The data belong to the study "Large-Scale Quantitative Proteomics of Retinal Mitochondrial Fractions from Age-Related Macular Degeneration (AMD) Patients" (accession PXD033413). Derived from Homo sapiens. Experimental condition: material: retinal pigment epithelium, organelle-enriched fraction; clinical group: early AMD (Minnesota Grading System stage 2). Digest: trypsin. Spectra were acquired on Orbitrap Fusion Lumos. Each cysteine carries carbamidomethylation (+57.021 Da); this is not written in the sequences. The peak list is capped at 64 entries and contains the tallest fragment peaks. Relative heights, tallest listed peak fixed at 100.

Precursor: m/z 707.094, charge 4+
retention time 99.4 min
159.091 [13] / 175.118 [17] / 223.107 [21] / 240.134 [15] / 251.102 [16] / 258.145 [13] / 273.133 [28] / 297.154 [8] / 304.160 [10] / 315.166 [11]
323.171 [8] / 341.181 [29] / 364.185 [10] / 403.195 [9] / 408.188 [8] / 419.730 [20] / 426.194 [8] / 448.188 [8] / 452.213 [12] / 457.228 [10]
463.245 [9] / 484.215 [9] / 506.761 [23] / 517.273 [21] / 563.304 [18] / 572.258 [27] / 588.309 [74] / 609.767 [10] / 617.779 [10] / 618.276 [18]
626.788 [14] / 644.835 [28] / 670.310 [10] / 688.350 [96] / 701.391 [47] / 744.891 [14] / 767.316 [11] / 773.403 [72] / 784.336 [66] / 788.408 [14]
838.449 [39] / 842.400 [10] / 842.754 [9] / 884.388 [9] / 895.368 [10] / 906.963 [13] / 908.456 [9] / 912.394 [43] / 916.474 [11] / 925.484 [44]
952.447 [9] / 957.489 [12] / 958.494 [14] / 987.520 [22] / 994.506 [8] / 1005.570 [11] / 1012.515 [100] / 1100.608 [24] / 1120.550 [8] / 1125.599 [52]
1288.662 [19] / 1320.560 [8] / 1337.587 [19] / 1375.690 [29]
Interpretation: NWRDPDQTD[Dehydrated]GLGLSYLSSHIANVER
Confidence: 85%
Could also be: none
Chemical formula: C122H185N37O41
Theoretical neutral mass: 2824.3529 Da
Matched intensity: 79%
Bond coverage: 18 of 24
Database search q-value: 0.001
Source protein: Gelsolin (GSN, P06396)
Residues: 395-419
Organism: Homo sapiens
Order not fixed by the main ion series: N1-R3, P5-D6, D9-L11, N22-V23
Interpreted peaks:
y1	175.118
y2	304.160
y4	517.273
y5	588.309
y6	701.391
y7	838.449
y7^2	419.730
y8	925.484
y8^2	463.245
y9	1012.515
y9^2	506.761
y10	1125.599
y10^2	563.304
y11	1288.662
y11^2	644.835
y12	1375.690
y12^2	688.350
y13^2	744.891
y14^2	773.403
y17^2	906.963
y18^2	957.489
b3	457.228
b4	572.258
b6	784.336
b7	912.394
b12	1337.587
y8-NH3	908.456
y9-H2O	994.506
b6-NH3	767.316
b7-NH3	895.368
b7-NH3^2	448.188
b12-NH3	1320.560
a2	273.133
internal SY-CO	223.107
internal GLS-H2O	240.134
internal SY	251.102
internal GLS	258.145
internal LSY	364.185
internal RDPD	484.215
imm(W)	159.091